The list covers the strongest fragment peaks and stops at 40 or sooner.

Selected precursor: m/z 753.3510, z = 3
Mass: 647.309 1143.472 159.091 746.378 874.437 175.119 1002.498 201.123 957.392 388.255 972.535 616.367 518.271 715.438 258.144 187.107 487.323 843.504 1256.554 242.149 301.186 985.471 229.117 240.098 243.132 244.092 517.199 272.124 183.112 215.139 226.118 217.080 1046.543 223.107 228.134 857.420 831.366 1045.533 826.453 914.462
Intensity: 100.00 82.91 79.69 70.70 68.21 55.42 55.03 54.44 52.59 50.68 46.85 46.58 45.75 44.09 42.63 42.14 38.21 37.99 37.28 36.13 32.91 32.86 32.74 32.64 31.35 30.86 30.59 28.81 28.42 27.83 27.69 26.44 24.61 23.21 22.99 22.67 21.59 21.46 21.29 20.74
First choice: DTYHPLDDWIQQVETNQR - 0.99
Mods: none | Precursor mass error: -3.9 ppm | Species: Callithrix jacchus | Stretches of unproven order: D1-T2, Y3-H4, P5-D8, T15-Q17
Fragment matches:
- 159.091: Imm-W
- 175.119: y1
- 201.123: int LD-CO
- 217.080: b2
- 228.134: int QV
- 229.117: int LD
- 242.149: int IQ
- 517.199: b4
- 518.271: y4
- 647.309: y5
- 746.378: y6
- 874.437: y7
- 957.392: b8
- 985.471: y8-NH3
- 1002.498: y8
- 1143.472: b9
- 1256.554: b10
Probable co-eluting peptide: EAALTSEEVGADLEQVEVLQK, charge 3, m/z 753.38; its peaks: b3 272.124, y3 388.255, y4 487.323, y5 616.367, y6 715.438, b8 831.366, y8 972.535

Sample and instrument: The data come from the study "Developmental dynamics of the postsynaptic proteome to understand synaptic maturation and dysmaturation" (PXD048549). Organisms in this study: Callithrix jacchus and Mus musculus. Conditions of this sample: health: normal; time: adult; extract: postsynaptic density fraction. Digestion enzyme: trypsin. Peptides were fragmented with HCD and the spectra were recorded on Q Exactive HF-X.